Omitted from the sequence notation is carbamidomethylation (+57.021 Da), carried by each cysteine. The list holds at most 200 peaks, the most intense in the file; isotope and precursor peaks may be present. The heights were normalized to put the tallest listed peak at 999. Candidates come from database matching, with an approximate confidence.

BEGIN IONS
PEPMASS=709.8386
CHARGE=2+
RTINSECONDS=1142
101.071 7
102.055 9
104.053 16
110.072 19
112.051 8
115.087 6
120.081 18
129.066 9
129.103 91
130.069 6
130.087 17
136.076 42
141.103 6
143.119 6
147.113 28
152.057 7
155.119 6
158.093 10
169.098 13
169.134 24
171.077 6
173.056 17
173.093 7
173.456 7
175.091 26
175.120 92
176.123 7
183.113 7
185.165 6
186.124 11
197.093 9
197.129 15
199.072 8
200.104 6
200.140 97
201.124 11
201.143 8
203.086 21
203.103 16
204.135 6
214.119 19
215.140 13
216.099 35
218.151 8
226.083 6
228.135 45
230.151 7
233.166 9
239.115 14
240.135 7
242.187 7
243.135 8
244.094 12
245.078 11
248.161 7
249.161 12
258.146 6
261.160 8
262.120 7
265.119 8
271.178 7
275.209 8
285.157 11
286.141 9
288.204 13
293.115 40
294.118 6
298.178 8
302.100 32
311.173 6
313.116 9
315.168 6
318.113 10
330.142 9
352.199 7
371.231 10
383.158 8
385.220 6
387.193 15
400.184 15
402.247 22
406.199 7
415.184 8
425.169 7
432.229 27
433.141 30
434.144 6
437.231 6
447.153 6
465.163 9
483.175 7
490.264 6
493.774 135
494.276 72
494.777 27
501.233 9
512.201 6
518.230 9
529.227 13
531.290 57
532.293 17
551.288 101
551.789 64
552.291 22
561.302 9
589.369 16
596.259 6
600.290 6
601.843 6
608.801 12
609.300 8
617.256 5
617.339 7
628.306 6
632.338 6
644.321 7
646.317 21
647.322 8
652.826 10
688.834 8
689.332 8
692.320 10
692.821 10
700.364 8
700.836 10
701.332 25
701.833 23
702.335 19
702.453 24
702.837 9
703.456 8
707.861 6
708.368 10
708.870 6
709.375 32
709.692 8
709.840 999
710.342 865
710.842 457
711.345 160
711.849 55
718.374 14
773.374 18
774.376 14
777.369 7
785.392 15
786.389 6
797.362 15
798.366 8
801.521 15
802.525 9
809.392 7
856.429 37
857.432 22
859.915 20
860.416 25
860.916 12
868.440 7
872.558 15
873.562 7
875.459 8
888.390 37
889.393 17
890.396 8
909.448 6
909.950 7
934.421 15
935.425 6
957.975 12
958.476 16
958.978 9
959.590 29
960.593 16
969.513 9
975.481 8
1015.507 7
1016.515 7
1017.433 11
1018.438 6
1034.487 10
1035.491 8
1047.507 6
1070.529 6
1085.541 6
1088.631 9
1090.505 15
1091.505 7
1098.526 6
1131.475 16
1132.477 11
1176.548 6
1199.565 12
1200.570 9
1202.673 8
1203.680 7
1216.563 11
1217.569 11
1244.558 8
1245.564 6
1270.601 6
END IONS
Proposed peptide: MADDIARDENIR
Certainty: 99%
Formula: C56H95N19O22S; Theoretical neutral mass: 1417.6620 Da; Precursor error: +0.5 ppm; Explained intensity: 68%; Precursor neutral mass: 1417.663 Da
Assigned peaks:
175.12 → y1
288.20 → y2
402.25 → y3
531.29 → y4
646.32 → y5
437.23 → y7²⁺
493.77 → y8²⁺
551.29 → y9²⁺
608.80 → y10²⁺
644.32 → y11²⁺
203.09 → b2
318.11 → b3
433.14 → b4
617.26 → b6
888.39 → b8
1017.43 → b9
1131.48 → b10
1244.56 → b11
158.09 → y1-NH3
271.18 → y2-NH3
385.22 → y3-NH3
628.31 → y5-H2O
785.39 → y6-NH3
856.43 → y7-NH3
969.51 → y8-NH3
1199.57 → y10-NH3
600.29 → y10-NH3²⁺
1270.60 → y11-NH3
175.09 → a2
1216.56 → a11
700.84 → parent-H2O²⁺
701.33 → parent-NH3²⁺
709.84 → parent²⁺
302.10 → internal ADD
415.18 → internal ADDI
102.06 → immonium E
104.05 → immonium M
176.12 → y1+i
434.14 → b4+i
494.28 → y8²⁺+i
494.78 → y8²⁺+2i
532.29 → y4+i
551.79 → y9²⁺+i
552.29 → y9²⁺+2i
609.30 → y10²⁺+i
647.32 → y5+i
701.83 → parent-NH3²⁺+i
702.34 → parent-NH3²⁺+2i
702.84 → parent-NH3²⁺+3i
710.34 → parent²⁺+i
710.84 → parent²⁺+2i
711.35 → parent²⁺+3i
786.39 → y6-NH3+i
857.43 → y7-NH3+i
889.39 → b8+i
890.40 → b8+2i
1018.44 → b9+i
1132.48 → b10+i
1200.57 → y10-NH3+i
1217.57 → a11+i
1245.56 → b11+i
Further peaks fit a co-eluting peptide: TNNESAVLSNLKK, charge 2, m/z 709.39; its peaks: y1 147.11, b2 216.10, y2 275.21, b3 330.14, y5 589.37, y6 702.45, y7 801.52, y8 872.56, y9 959.59, y10 1088.63, y11 1202.67

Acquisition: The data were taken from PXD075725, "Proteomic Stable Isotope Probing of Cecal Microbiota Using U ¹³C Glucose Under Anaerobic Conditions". Conditions of this sample: organism: mouse cecal microbiota; treatment: 100% U-13C glucose labelling; medium: deoxygenated M9 medium with 0.3 g/L sodium thioglycolate; setting: anaerobic incubation. The protease here was trypsin. Note that the data were acquired on Orbitrap Fusion Lumos with HCD fragmentation.